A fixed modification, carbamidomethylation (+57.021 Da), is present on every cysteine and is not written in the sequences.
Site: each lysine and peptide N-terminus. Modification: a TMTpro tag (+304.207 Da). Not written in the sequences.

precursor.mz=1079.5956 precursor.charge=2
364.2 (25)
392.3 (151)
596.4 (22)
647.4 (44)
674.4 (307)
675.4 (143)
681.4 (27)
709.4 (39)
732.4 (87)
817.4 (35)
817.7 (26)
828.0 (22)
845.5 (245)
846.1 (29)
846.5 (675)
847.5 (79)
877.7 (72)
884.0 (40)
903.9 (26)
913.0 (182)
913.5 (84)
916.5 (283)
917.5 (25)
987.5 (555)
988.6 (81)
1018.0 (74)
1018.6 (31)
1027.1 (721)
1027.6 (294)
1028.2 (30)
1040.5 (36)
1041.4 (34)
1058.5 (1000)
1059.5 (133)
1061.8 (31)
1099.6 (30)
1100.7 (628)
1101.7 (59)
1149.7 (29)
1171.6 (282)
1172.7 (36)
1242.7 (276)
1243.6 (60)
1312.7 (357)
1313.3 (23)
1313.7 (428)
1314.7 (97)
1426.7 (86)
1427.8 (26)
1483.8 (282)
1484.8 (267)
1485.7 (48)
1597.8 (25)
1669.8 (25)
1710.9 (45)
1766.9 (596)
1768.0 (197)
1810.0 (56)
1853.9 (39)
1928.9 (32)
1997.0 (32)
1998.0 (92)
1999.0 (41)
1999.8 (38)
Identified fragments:
* 674.4 = y_6
* 846.5 = y_8
* 1058.5 = y_10
* 1171.6 = y_11
* 1242.7 = y_12
* 1313.7 = y_13
* 1426.7 = y_14
* 1483.8 = y_15
* 1669.8 = y_16
* 1766.9 = y_17
* 884.0 = y_17²⁺
* 392.3 = b_1
* 675.4 = b_3
* 732.4 = b_4
* 845.5 = b_5
* 916.5 = b_6
* 987.5 = b_7
* 1100.7 = b_8
* 1312.7 = b_10
* 1597.8 = b_13
* 1710.9 = b_14
* 1810.0 = b_15
* 1040.5 = y_10-H2O
* 364.2 = a_1
* 647.4 = a_3
* 817.4 = a_5
* 847.5 = y_8 iso1
* 917.5 = b_6 iso1
* 988.6 = b_7 iso1
* 1059.5 = y_10 iso1
* 1101.7 = b_8 iso1
* 1172.7 = y_11 iso1
* 1243.6 = y_12 iso1
* 1314.7 = y_13 iso1
* 1427.8 = y_14 iso1
* 1768.0 = y_17 iso1
Leading candidate: SPWGLAALPDGDLLVSSR
Probability: 99%
Chemical formula: C91[13C]7H157N23[15N]2O29
Calculated mass: 2157.1755 Da
Precursor mass error: +0.6 ppm
Share of listed intensity explained: 76%
Measured neutral mass: 2157.177 Da
Order taken from the database: P9-D10, G11-D12, S16-R18

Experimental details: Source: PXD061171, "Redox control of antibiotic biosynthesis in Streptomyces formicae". The material is from Streptomyces formicae. Biomass from SFM agar (5 days, cellophane) lysed in SDS, chloroform/methanol precipitation, trypsin digestion in SDC, TMT16plex labelling, pooled, high-pH reversed-phase fractionation, LC-MS/MS on Orbitrap Eclipse. Sample details: material: whole-cell biomass; medium: SFM agar; time: 5 days growth. Cleavage enzyme: trypsin. Instrument = Orbitrap Eclipse; fragmentation = CID. The fragment scans are low resolution (about ±0.5 m/z).